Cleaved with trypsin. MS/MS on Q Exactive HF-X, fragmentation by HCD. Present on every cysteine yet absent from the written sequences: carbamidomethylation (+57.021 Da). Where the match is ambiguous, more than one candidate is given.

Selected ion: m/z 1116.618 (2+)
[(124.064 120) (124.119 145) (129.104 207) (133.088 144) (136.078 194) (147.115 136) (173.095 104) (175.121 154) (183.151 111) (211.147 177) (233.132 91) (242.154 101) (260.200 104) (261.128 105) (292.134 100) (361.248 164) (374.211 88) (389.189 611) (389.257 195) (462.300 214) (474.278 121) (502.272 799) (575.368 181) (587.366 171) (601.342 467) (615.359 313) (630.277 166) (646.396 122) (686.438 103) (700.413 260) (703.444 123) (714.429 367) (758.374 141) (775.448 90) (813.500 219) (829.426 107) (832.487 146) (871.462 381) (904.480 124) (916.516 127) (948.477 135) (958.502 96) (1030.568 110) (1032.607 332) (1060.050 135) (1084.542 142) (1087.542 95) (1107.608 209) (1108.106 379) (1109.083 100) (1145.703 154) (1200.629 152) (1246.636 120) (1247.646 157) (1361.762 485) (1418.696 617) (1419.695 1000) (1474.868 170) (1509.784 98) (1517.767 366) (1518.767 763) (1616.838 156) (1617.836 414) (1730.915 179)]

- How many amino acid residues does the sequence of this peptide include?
  A total of 20 residues.

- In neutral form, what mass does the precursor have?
  (m/z − 1.00728) × 2 = 2231.221 Da.

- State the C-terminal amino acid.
  Lysine [K].

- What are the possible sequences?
    TALDNDKISEISIEQLTTIK: 99%

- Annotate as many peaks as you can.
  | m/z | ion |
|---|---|
| 147.115 | y1 |
| 260.200 | y2 |
| 361.248 | y3 |
| 462.300 | y4 |
| 703.444 | y6 |
| 832.487 | y7 |
| 1032.607 | y9 |
| 1145.703 | y10 |
| 1361.762 | y12 |
| 1474.868 | y13 |
| 916.516 | y16^2+ |
| 1030.568 | y18^2+ |
| 173.095 | b2 |
| 630.277 | b6 |
| 758.374 | b7 |
| 871.462 | b8 |
| 958.502 | b9 |
| 1087.542 | b10 |
| 1200.629 | b11 |
| 829.426 | b15^2+ |
| 129.104 | y1-18 |
| 1107.608 | precursor-18^2+ |
| 1108.106 | precursor-17^2+ |

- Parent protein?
  LXG domain-containing protein (RAK27_02910, A0AAW9JZ42, Carnobacterium maltaromaticum), residues 35 to 54.

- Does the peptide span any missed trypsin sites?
  missed=1; after K7.

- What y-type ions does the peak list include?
  y1, y2, y3, y4, y6, y7, y9, y10, y12, y13, y16 and y18.